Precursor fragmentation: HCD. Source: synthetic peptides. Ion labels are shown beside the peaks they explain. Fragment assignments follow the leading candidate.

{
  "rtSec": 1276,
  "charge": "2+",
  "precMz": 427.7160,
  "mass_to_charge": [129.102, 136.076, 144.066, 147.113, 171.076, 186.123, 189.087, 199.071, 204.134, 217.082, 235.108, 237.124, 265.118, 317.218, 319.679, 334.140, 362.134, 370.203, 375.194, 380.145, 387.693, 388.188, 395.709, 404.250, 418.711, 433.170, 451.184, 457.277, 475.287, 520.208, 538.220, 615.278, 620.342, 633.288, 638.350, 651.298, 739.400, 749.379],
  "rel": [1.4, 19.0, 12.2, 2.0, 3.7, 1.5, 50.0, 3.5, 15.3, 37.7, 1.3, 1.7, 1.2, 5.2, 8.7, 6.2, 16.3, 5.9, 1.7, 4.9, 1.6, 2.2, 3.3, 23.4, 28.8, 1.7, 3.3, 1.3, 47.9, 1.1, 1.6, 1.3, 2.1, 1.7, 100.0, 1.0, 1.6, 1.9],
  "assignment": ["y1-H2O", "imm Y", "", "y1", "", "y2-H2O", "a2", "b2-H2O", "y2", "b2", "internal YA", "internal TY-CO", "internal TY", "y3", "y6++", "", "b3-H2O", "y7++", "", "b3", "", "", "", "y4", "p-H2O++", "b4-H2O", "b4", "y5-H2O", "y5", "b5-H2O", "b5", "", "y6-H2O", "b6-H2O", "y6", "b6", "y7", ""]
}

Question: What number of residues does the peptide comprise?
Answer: 8 residues long.

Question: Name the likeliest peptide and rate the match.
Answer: DTYASLGK (very high)

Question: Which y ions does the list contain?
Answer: y1, y2, y3, y4, y5, y6 and y7.

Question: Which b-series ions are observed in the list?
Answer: b2, b3, b4, b5 and b6.